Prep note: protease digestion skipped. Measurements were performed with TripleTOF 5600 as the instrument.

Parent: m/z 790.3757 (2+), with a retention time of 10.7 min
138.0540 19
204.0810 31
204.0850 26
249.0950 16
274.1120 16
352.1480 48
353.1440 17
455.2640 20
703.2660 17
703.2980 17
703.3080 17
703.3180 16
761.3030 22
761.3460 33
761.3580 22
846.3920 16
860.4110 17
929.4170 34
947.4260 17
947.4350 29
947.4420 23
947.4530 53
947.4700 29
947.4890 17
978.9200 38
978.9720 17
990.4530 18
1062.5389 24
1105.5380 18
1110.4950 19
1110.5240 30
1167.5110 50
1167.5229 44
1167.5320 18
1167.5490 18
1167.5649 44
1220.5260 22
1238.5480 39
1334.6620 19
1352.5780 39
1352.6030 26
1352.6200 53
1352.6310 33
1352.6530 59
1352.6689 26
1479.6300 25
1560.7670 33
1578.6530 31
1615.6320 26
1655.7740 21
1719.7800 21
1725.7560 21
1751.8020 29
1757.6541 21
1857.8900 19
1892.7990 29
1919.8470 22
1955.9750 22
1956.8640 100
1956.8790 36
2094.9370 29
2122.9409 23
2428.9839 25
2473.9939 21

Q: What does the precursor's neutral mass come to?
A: Using (m/z − 1.00728) × 2, the mass is 1578.737 Da.

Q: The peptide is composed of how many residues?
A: A total of 15 residues.

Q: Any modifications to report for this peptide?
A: The answer is no.

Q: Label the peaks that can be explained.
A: 761.3460 is y7, 860.4110 is y8, 947.4420 is y9, 1110.4950 is y10, 1167.5320 is y11, 1238.5480 is y12, 1352.6030 is y13, 1062.5389 is b10, 274.1120 is y3-18, 929.4170 is y9-18, 1220.5260 is y12-18, 703.3080 is b7-17

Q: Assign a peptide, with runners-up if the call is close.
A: VQNAGYSVSRPEGDT (firm)

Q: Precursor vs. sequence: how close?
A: From the calculated m/z, 790.3710, an error of +6.0 ppm follows.